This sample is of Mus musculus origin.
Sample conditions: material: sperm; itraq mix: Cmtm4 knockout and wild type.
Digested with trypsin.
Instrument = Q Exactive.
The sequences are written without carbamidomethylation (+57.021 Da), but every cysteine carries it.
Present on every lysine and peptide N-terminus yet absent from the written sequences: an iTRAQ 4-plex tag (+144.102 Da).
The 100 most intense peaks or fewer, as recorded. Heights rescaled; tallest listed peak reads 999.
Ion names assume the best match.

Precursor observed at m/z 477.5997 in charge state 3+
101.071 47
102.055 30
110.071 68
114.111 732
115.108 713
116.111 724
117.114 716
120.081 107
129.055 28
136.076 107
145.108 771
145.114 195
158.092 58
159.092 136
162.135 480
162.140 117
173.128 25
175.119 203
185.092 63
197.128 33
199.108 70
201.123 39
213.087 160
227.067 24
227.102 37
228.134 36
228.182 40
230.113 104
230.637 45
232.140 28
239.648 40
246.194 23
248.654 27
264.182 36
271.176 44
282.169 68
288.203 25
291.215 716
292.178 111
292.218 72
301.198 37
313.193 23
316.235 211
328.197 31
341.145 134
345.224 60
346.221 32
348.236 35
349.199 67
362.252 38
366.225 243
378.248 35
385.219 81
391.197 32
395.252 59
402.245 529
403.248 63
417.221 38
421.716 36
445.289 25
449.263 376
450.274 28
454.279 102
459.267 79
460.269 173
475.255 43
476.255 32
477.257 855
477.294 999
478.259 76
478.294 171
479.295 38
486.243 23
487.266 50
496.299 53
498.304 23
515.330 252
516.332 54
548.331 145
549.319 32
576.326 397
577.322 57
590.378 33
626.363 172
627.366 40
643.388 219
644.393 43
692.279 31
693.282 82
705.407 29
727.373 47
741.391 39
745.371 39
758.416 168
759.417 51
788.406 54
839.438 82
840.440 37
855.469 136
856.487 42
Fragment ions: 101.071 [Imm-Q]; 114.111 [tag reporter]; 115.108 [tag reporter]; 116.111 [tag reporter]; 117.114 [tag reporter]; 120.081 [Imm-F]; 145.108 [intact tag]; 158.092 [y1-NH3]; 175.119 [y1]; 228.134 [internal LGG]; 264.182 [a1]; 271.176 [y2-NH3]; 288.203 [y2]; 292.178 [b1]; 328.197 [y3-NH3]; 341.145 [internal PDQ]; 345.224 [y3]; 349.199 [b2]; 385.219 [y4-NH3]; 402.245 [y4]; 403.248 [y4 M+1]; 449.263 [a3]; 498.304 [y5-NH3]; 515.330 [y5]; 516.332 [y5 M+1]; 548.331 [a4]; 576.326 [b4]; 626.363 [y6-NH3]; 627.366 [y6-NH3 M+1]; 643.388 [y6]; 644.393 [y6 M+1]; 741.391 [y7-NH3]; 758.416 [y7]; 759.417 [y7 M+1]; 788.406 [b6]; 855.469 [y8]
Likeliest peptide: FGQVPDQLGGLR
Posterior probability: 99%
Not ruled out: n/a
Chemical formula: C61[13C]3H103N18[15N]O18
Theoretical neutral mass: 1429.7799 Da
Error: -1.9 ppm
Intensity explained: 52%
Backbone bonds with an ion: 10 of 11
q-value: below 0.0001
From protein: Guanine nucleotide-exchange factor SEC12 (Preb, Q9WUQ2)
Position in protein: 252-263
Stretches of unproven order: Q3-V4